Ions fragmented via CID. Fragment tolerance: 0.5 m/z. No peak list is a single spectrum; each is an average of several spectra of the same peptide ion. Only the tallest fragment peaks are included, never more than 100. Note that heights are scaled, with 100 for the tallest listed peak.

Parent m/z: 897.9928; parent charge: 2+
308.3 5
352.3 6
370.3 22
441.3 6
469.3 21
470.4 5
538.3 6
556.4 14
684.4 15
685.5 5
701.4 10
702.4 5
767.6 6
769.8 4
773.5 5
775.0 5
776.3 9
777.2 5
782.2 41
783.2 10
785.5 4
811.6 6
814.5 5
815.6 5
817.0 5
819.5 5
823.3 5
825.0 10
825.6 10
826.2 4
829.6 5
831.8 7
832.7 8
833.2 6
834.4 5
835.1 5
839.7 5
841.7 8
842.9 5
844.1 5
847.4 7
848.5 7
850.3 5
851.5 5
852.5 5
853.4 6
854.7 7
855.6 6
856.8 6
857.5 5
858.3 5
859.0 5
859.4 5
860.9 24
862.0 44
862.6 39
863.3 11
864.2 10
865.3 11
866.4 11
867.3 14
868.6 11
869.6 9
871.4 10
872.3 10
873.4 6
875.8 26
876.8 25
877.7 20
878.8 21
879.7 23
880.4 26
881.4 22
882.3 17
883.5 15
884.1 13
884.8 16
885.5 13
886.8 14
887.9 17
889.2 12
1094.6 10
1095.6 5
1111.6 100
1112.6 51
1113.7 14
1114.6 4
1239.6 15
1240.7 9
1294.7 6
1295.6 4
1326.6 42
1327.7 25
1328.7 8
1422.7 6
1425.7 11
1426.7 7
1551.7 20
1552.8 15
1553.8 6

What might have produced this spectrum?
TMHVSKPVTITVQEPK
Match probability: 99%

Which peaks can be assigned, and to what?
- y10, 1111.6
- y10+i, 1112.6
- y12, 1326.6
- y14^2, 782.2
- b8-H2O, 862.6
- b8, 880.4
- y12+i, 1327.7
- b3, 370.3
- b4, 469.3
- b14, 1551.7
- b6, 684.4
- y11, 1239.6
- b14+i, 1552.8
- b5 or y10^2, 556.4
- precursor-H2O^2, 889.2
- b8-NH3, 863.3
- y13, 1425.7
- y6, 701.4
- b10, 1094.6
- b15^2, 825.0
- y11+i, 1240.7
- y13+i, 1426.7
- y15^2, 847.4
- b13, 1422.7
- b12, 1294.7
- b5-H2O, 538.3
- b6+i, 685.5
- b10+i, 1095.6
- a8, 852.5
- y7, 814.5
- y6+i, 702.4
- b4+i, 470.4
- b12+i, 1295.6